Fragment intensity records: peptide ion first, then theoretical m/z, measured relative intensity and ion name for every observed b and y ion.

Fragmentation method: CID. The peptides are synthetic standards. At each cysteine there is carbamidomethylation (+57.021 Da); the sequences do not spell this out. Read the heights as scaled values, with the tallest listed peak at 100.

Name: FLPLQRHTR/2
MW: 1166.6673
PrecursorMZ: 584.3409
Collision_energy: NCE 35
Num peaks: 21
175.119 10 y1
261.160 7 b2
276.167 8 y2
349.196 2 y5^2
358.213 7 b3
378.232 1 b6^2
405.738 3 y6^2
413.226 31 y3
446.761 26 b7^2
454.265 100 y7^2
471.297 2 b4
497.285 3 b8^2
510.807 14 y8^2
569.327 8 y4
599.355 1 b5
697.385 3 y5
755.456 16 b6
810.469 2 y6
892.515 9 b7
907.522 19 y7
993.563 19 b8

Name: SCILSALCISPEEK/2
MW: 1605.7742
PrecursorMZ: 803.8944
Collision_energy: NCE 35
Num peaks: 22
248.070 3 b2
276.155 5 y2
361.154 7 b3
474.238 6 b4
502.251 100 y4
561.270 3 b5
589.283 58 y5
632.307 6 b6
680.363 2 y12^2
702.367 13 y6
745.391 16 b7
862.398 35 y7
905.422 8 b8
975.482 24 y8
1018.506 34 b9
1046.519 13 y9
1105.538 74 b10
1133.551 24 y10
1246.635 10 y11
1331.633 2 b12
1359.719 4 y12
1460.676 4 b13

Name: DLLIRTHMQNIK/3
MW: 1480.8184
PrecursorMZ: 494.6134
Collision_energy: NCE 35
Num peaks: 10
229.118 10 b2
342.202 3 b3
425.251 2 b7^2
514.277 5 y8^2
554.800 3 b9^2
570.819 27 y9^2
611.822 7 b10^2
627.361 100 y10^2
633.339 5 y5
668.364 5 b11^2

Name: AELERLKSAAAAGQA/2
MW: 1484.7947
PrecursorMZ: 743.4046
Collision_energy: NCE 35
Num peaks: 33
218.114 3 y2
275.135 3 y3
314.171 3 b3
346.172 9 y4
387.709 1 y9^2
417.209 13 y5
443.214 3 b4
488.246 12 y6
499.785 7 b9^2
522.301 10 y11^2
535.304 6 b10^2
559.283 9 y7
570.822 12 b11^2
586.823 40 y12^2
599.315 31 b5
606.341 34 b12^2
634.852 24 b13^2
643.365 52 y13^2
646.315 28 y8
698.881 94 b14^2
707.886 60 y14^2
712.399 60 b6
774.410 13 y9
840.494 100 b7
887.495 6 y10
927.526 15 b8
998.563 40 b9
1043.596 9 y11
1069.600 61 b10
1140.637 51 b11
1172.638 3 y12
1211.674 28 b12
1268.696 18 b13

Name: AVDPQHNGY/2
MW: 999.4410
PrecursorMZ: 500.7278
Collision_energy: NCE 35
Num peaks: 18
171.113 28 b2
182.081 8 y1
239.103 4 y2
286.140 51 b3
353.146 4 y3
358.162 17 y6^2
383.193 1 b4
410.191 10 b8^2
415.675 62 y7^2
465.209 6 y8^2
490.204 8 y4
511.251 2 b5
618.263 3 y5
648.310 6 b6
715.316 96 y6
762.353 4 b7
819.374 10 b8
830.343 100 y7

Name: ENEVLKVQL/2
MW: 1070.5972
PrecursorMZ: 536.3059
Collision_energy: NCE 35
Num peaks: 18
244.093 7 b2
260.160 16 y2
357.195 3 b6^2
359.229 18 y3
373.135 11 b3
406.729 6 b7^2
414.763 3 y7^2
470.759 78 b8^2
471.785 18 y8^2
472.204 16 b4
487.324 100 y4
585.288 21 b5
600.408 98 y5
699.476 34 y6
713.383 6 b6
812.451 25 b7
828.519 18 y7
940.510 11 b8

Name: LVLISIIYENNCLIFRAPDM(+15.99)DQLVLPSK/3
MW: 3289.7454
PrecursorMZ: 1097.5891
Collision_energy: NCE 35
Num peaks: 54
326.244 2 b3
331.198 2 y3
439.328 5 b4
444.282 13 y4
523.781 4 y9^2
526.360 5 b5
543.350 3 y5
581.295 3 y10^2
629.821 4 y11^2
639.444 11 b6
656.434 4 y6
665.340 3 y12^2
743.390 26 y13^2
752.528 7 b7
784.493 11 y7
816.924 23 y14^2
873.466 11 y15^2
899.520 4 y8
915.591 7 b8
930.008 7 y16^2
981.548 10 b16^2
1010.024 9 y17^2
1017.066 13 b17^2
1044.634 13 b9
1046.555 9 y9
1065.593 29 b18^2
1067.045 22 y18^2
1124.067 32 y19^2
1158.677 5 b10
1161.582 12 y10
1188.588 47 y20^2
1196.624 3 b20^2
1254.137 4 b21^2
1258.635 24 y11
1270.120 100 y21^2
1272.720 11 b11
1318.167 20 b22^2
1326.662 79 y22^2
1329.672 17 y12
1374.709 7 b23^2
1383.204 26 y23^2
1424.243 10 b24^2
1426.720 46 y24^2
1432.750 4 b12
1480.785 20 b25^2
1483.262 9 y25^2
1485.773 2 y13
1529.311 2 b26^2
1539.804 9 y26^2
1545.834 6 b13
1572.827 11 b27^2
1589.338 1 y27^2
1658.919 9 b14
1805.987 5 b15

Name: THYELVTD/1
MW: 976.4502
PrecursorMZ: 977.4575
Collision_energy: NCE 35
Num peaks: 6
402.177 5 b3
531.220 9 b4
644.304 31 b5
739.351 4 y6
743.372 100 b6
844.420 27 b7

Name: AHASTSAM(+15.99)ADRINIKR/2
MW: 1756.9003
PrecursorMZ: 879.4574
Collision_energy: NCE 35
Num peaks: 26
303.214 2 y2
367.172 1 b4
416.298 2 y3
530.341 4 y4
555.252 2 b6
626.289 9 b7
643.425 22 y5
645.851 1 y11^2
671.812 4 b13^2
696.375 4 y12^2
728.354 5 b14^2
739.891 4 y13^2
773.325 2 b8
775.409 4 y14^2
792.402 15 b15^2
799.526 100 y6
843.939 1 y15^2
844.362 5 b9
959.389 58 b10
985.590 1 y8
1115.490 2 b11
1228.574 1 b12
1342.617 2 b13
1391.742 1 y12
1455.701 2 b14
1583.796 44 b15

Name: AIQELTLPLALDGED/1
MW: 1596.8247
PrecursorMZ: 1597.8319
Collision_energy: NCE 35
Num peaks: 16
555.314 1 b5
619.257 2 y6
656.361 2 b6
769.445 8 b7
829.394 100 y8
942.478 14 y9
979.582 3 b9
1043.526 5 y10
1050.619 7 b10
1156.610 3 y11
1163.703 5 b11
1278.730 3 b12
1285.652 2 y12
1335.752 3 b13
1413.711 4 y13
1464.794 14 b14

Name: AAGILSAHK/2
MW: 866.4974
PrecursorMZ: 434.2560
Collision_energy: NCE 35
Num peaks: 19
143.081 15 b2
147.113 6 y1
200.103 16 b3
278.166 4 y5^2
284.172 4 y2
313.187 26 b4
334.708 4 y6^2
355.209 9 y3
361.203 3 b8^2
363.219 95 y7^2
398.737 40 y8^2
426.271 12 b5
442.241 26 y4
513.303 3 b6
555.325 100 y5
584.340 2 b7
668.409 7 y6
721.399 16 b8
725.430 42 y7

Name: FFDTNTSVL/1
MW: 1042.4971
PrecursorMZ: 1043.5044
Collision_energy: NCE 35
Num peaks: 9
410.171 1 b3
511.219 3 b4
533.293 4 y5
625.262 4 b5
634.341 3 y6
726.309 14 b6
813.341 18 b7
896.436 3 y8
912.410 100 b8

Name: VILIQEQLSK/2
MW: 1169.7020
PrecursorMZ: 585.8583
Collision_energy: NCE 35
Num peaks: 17
213.160 26 b2
234.145 8 y2
326.244 31 b3
347.229 8 y3
439.328 16 b4
475.287 10 y4
479.782 31 y8^2
536.324 5 y9^2
567.386 10 b5
604.330 19 y5
696.429 24 b6
732.389 55 y6
824.488 16 b7
845.473 54 y7
937.572 15 b8
958.557 100 y8
1024.604 7 b9

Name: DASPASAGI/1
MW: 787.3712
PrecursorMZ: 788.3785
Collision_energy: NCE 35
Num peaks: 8
347.193 3 y4
371.156 2 b4
442.193 16 b5
515.282 100 y6
529.225 16 b6
600.262 77 b7
602.314 24 y7
657.284 29 b8